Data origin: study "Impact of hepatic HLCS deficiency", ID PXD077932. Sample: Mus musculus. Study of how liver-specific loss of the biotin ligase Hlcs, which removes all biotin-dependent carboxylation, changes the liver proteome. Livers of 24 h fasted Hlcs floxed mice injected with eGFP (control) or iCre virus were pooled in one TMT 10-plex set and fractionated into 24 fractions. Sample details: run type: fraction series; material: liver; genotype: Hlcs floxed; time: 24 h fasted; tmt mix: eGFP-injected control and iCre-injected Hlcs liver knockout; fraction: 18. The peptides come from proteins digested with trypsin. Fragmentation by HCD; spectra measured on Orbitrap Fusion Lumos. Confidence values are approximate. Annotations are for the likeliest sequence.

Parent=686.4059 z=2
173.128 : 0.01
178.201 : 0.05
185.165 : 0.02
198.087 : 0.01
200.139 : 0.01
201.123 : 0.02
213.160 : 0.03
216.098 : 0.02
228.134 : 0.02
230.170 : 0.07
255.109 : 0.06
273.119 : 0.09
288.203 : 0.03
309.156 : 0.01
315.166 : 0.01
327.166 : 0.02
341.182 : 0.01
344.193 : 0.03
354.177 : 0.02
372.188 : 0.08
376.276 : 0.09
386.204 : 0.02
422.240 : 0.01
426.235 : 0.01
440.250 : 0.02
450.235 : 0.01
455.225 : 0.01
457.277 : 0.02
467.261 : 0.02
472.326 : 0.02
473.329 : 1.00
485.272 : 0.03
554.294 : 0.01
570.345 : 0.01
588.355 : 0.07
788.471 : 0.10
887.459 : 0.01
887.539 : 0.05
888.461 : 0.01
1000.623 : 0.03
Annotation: int VT-CO (173.128), int VL-CO (185.165), int SQ-H2O (198.087), int QV-CO (200.139), int VT (201.123), int VL (213.160), int SQ (216.098), int QV (228.134), tag ion (230.170), b3-H2O (255.109), b3 (273.119), int SQV (315.166), a4 (344.193), b4-H2O (354.177), b4 (372.188), y1 (376.276), a5 (457.277), b5-H2O (467.261), y2 (473.329), b5 (485.272), y3-H2O (570.345), y3 (588.355), y5 (788.471), y6 (887.539), y7 (1000.623)
What it could be: {"GSQVLVTVDPK[TMT6plex]": 0.99}
PTMs: a TMT 6/10/11-plex tag on K11 | Molecular formula: C58[13C]4H107N14[15N]O19 | Calculated monoisotopic mass: 1370.7972 Da | Precursor error: +0.0 ppm | Matched intensity: 88% | Backbone bonds with an ion: 7 of 10 | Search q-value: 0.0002 | Source protein: Pyruvate kinase PKLR (Pklr, P53657) | Species: Mus musculus